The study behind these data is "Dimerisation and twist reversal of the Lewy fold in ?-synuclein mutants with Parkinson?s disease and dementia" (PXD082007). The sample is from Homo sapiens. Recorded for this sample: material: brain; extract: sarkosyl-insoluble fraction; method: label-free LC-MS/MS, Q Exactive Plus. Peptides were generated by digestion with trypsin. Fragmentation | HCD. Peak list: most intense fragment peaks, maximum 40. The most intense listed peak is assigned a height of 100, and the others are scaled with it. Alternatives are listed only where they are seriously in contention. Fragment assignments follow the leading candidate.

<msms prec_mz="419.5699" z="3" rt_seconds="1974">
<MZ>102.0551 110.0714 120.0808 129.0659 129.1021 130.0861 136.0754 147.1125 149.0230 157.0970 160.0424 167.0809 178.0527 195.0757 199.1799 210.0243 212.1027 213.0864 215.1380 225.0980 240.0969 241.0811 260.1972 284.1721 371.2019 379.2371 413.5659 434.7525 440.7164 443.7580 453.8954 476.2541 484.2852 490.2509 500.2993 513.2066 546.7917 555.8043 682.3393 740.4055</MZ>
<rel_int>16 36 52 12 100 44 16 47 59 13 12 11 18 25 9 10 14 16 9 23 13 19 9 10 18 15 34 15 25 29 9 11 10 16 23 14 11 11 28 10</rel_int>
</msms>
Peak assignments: y1-H2O = 129.1021, y1 = 147.1125, y1-NH3 = 130.0861, p-H2O 3+ = 413.5659, y7 2+ = 443.7580, b7-H2O 2+ = 440.7164, y8 2+ = 500.2993, b2-NH3 = 241.0811, b8-H2O 2+ = 490.2509, imm. E = 102.0551, y7-H2O 2+ = 434.7525, y6 2+ = 379.2371, b2-H2O = 240.0969, b9-H2O 2+ = 546.7917, y2 = 260.1972
Ranking:
1) QELENQRVLK, 99%
Theoretical neutral mass: 1255.6884 Da
Mass error: -0.5 ppm
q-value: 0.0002
Protein match: Switch-associated protein 70 (SWAP70, Q9UH65)
Residues: 483-492
Protein's organism: Homo sapiens
Measured neutral mass: 1255.688 Da
Order taken from the database: Q1-E2, N5-V8